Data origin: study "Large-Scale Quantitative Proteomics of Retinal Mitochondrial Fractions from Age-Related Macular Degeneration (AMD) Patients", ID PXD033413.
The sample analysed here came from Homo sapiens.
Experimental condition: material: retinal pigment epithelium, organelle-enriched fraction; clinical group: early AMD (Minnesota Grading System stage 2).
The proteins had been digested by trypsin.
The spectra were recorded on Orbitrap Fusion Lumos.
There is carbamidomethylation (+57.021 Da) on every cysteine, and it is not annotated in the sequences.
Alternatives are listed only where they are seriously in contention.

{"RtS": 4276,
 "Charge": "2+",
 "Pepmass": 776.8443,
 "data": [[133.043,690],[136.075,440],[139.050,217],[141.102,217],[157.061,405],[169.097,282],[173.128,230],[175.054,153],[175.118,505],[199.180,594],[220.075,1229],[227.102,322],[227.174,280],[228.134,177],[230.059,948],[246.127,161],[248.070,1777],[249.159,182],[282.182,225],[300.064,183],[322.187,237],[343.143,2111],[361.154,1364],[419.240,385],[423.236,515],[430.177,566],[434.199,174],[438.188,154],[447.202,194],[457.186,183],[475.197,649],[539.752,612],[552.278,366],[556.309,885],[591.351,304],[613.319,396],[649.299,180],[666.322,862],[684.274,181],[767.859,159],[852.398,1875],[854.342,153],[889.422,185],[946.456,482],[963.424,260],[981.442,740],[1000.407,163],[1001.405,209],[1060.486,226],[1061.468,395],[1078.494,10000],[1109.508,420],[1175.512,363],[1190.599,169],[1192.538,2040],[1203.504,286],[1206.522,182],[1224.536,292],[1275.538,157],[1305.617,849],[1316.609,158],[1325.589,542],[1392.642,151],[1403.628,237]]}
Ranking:
1. CSLNPEWNETFR | 99%
Molecular formula: C67H97N19O22S | Monoisotopic mass: 1551.6776 Da | Precursor error: -2.3 ppm | Share of listed intensity explained: 75% | From protein: Protein kinase C beta type (PRKCB, P05771) | Protein positions: 217-228 | Neutral mass: 1551.674 Da
Ion assignments: 175.118 y1; 322.187 y2; 423.236 y3; 552.278 y4; 666.322 y5; 852.398 y6; 981.442 y7; 1078.494 y8; 539.752 y8^2; 1192.538 y9; 1305.617 y10; 1392.642 y11; 248.070 b2; 361.154 b3; 475.197 b4; 1001.405 b8; 649.299 y5-NH3; 963.424 y7-H2O; 1060.486 y8-H2O; 1061.468 y8-NH3; 1175.512 y9-NH3; 230.059 b2-H2O; 343.143 b3-H2O; 457.186 b4-H2O; 133.043 a1; 220.075 a2; 447.202 a4; 227.102 int PE; 228.134 int LN